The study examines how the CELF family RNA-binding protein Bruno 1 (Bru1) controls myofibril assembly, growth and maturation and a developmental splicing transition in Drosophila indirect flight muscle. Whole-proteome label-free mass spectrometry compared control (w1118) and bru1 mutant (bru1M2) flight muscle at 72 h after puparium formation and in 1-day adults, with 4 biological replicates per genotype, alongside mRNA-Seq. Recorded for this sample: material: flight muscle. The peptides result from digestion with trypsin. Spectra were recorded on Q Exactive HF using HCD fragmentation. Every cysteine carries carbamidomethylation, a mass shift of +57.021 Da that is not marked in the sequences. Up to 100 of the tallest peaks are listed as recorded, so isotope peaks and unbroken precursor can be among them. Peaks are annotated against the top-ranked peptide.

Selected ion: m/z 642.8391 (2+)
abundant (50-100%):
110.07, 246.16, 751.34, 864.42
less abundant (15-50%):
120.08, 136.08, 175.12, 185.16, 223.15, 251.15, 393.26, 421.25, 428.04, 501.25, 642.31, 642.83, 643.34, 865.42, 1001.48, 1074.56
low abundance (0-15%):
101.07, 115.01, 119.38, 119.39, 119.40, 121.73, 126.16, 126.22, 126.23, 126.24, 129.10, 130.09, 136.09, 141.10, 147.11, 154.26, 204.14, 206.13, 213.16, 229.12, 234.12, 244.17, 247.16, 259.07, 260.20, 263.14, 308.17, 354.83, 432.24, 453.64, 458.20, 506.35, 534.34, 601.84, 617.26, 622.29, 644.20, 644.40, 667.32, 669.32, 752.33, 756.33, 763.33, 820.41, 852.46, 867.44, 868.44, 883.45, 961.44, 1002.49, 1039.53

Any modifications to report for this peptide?
Nope.

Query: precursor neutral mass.
1283.664 Da. Working: subtract the proton mass 1.00728 from the m/z, then multiply by 2.

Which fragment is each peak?
175.12,y1 +R
246.16,y2 +A
622.29,y5 +FND
751.34,y6 +E
864.42,y7 +L
1001.48,y8 +H
501.25,y8^2
421.25,b4
534.34,b5 +L
1039.53,b9
458.20,y4-NH3
393.26,a4
506.35,a5
642.83,precursor^2
223.15,internal LH-CO
251.15,internal LH
308.17,internal GLH
110.07,H immonium
120.08,F immonium
247.16,y2 isotope
643.34,precursor^2 isotope
865.42,y7 isotope

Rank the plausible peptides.
LGLHLEFNDAR, probability 0.99

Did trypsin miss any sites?
Count: 0.

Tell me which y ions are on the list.
y1, y2, y5, y6, y7 and y8.